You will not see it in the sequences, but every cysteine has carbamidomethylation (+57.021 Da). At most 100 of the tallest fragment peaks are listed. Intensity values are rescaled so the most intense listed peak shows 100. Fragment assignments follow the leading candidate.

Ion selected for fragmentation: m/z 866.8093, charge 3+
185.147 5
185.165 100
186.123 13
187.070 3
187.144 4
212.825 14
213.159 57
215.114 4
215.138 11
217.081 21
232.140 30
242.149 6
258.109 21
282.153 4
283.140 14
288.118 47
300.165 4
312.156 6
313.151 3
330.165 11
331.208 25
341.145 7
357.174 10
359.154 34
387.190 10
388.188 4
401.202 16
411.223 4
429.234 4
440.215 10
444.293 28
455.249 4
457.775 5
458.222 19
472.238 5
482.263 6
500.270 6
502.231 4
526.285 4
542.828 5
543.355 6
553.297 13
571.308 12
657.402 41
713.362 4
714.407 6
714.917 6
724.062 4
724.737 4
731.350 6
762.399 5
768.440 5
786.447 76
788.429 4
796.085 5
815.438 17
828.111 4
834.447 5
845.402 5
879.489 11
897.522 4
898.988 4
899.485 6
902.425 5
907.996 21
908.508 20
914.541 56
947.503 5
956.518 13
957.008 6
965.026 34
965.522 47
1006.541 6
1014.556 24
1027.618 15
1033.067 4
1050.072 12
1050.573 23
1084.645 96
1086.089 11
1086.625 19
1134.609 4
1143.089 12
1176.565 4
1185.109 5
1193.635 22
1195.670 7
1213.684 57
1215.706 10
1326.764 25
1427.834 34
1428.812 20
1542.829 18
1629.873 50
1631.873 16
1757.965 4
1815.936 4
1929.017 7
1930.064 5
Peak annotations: 232.14 [y2 +GR]; 331.21 [y3 +V]; 444.29 [y4 +I]; 543.36 [y5 +V]; 657.40 [y6 +N]; 786.45 [y7 +E]; 914.54 [y8 +K]; 457.78 [y8++]; 1027.62 [y9 +L]; 1084.65 [y10 +G]; 542.83 [y10++]; 1213.68 [y11 +E]; 1326.76 [y12 +L]; 1427.83 [y13 +T]; 714.41 [y13++]; 1542.83 [y14 +D]; 1629.87 [y15 +S]; 815.44 [y15++]; 1757.97 [y16 +K]; 879.49 [y16++]; 908.00 [y17++ +G]; 1929.02 [y18 +N]; 965.03 [y18++]; 1014.56 [y19++ +V]; 1050.07 [y20++ +A]; 1143.09 [y22++ +DA]; 1193.64 [y23++ +T]; 796.09 [y23+++]; 213.16 [b2 +VL]; 429.23 [b4 +TD]; 500.27 [b5 +A]; 571.31 [b6 +A]; 1134.61 [b22++]; 215.11 [y2-NH3]; 768.44 [y7-H2O]; 897.52 [y8-NH3]; 1195.67 [y11-H2O]; 898.99 [y17-H2O++]; 899.49 [y17-NH3++]; 956.52 [y18-NH3++]; 1185.11 [y23-NH3++]; 411.22 [b4-H2O]; 482.26 [b5-H2O]; 553.30 [b6-H2O]; 185.17 [a2]; 186.12 [GK internal]; 187.07 [DA internal]; 187.14 [LT-CO internal]; 215.14 [LT internal]; 217.08 [TD internal]; 242.15 [AAV internal]; 258.11 [DAA internal]; 288.12 [TDA internal]; 300.17 [NGK internal]; 312.16 [LTD-H2O internal]; 330.17 [LTD internal]; 357.17 [DAAV internal]; 359.15 [TDAA internal]; 401.20 [LTDA internal]; 965.52 [y18++ 13C]; 1050.57 [y20++ 13C]
Match: VLTDAAVNGKSDTLEGLKENVIVGR
Probability correct: 0.99
Modified residues: none
Formula: C111H192N32O39
Calculated monoisotopic mass: 2597.4024 Da
Precursor error: +1.4 ppm
Share of listed intensity explained: 82%
Measured neutral mass: 2597.406 Da

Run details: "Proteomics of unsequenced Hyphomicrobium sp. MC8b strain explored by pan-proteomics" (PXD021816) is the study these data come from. The biological material was derived from Hyphomicrobium sp. MC8b. Conditions of this sample: strain: MC8b; material: cells; medium: mineral minimal medium; time: exponential phase; genome: PRJEB40967. Proteins were subjected to digestion with trypsin. MS/MS acquired on Q Exactive HF.